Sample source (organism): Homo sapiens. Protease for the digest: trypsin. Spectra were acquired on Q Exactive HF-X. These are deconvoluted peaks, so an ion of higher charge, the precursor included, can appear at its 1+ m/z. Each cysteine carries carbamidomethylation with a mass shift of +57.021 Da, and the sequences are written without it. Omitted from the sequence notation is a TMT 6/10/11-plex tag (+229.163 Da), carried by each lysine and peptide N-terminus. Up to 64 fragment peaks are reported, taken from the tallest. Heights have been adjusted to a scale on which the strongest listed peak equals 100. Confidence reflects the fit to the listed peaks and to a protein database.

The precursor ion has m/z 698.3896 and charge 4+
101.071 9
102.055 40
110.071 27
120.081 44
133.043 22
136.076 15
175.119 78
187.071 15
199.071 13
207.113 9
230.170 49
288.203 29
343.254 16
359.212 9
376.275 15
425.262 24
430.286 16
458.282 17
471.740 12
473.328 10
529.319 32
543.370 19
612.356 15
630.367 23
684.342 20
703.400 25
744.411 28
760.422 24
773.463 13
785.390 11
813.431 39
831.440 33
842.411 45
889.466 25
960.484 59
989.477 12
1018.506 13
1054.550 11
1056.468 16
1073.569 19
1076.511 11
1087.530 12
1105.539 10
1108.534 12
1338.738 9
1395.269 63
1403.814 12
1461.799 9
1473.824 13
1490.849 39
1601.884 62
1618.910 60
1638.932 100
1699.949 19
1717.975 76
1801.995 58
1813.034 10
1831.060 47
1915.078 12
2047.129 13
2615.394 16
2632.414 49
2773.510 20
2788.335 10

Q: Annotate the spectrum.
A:
- y1, 175.119
- y13, 1717.975
- y12-NH3, 1601.884
- y12, 1618.910
- b7, 960.484
- b13, 1801.995
- intact tag, 230.170
- y14, 1831.060
- immonium E, 102.055
- b6-H2O, 813.431
- y11, 1490.849
- b6, 831.440
- b3, 529.319
- b5, 744.411
- b4, 630.367
- b8, 1073.569
- b2, 458.282
- a2, 430.286
- b4-H2O, 612.356
- y16, 2047.129
- y11-NH3, 1473.824
- y6, 773.463
- y10, 1403.814
- y14-H2O, 1813.034
- immonium Q, 101.071
- b1, 359.212

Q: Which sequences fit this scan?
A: EVATNSELVQSGKSEISELRR
Certainty: 99%